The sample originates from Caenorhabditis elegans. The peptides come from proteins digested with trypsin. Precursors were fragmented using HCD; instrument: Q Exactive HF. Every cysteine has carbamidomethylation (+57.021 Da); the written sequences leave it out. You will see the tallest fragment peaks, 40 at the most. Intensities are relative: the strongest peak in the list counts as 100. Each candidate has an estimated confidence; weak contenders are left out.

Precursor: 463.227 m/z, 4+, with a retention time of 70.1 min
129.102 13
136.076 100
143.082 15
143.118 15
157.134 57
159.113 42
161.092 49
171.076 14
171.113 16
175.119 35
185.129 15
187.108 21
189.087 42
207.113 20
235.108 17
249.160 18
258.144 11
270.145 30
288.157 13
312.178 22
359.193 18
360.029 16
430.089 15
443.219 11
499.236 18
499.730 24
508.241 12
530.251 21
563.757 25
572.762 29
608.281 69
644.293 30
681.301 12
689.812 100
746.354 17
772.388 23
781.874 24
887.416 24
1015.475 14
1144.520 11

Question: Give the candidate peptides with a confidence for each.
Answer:
  TSVAIYAEQDKNSMHR, 99%

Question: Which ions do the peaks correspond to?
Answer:
m/z 175.12: y1
m/z 312.18: y2
m/z 443.22: y3
m/z 530.25: y4
m/z 644.29: y5
m/z 772.39: y6
m/z 887.42: y7
m/z 1015.48: y8
m/z 508.24: y8²⁺
m/z 1144.52: y9
m/z 572.76: y9²⁺
m/z 608.28: y10²⁺
m/z 689.81: y11²⁺
m/z 746.35: y12²⁺
m/z 781.87: y13²⁺
m/z 189.09: b2
m/z 288.16: b3
m/z 359.19: b4
m/z 499.24: y8-H2O²⁺
m/z 499.73: y8-NH3²⁺
m/z 563.76: y9-H2O²⁺
m/z 681.30: y11-NH3²⁺
m/z 171.08: b2-H2O
m/z 270.15: b3-H2O
m/z 161.09: a2
m/z 143.12: internal VA-CO
m/z 157.13: internal AI-CO
m/z 159.11: internal SV-CO
m/z 171.11: internal VA
m/z 185.13: internal AI
m/z 187.11: internal SV
m/z 207.11: internal YA-CO
m/z 235.11: internal YA
m/z 258.14: internal SVA
m/z 136.08: immonium Y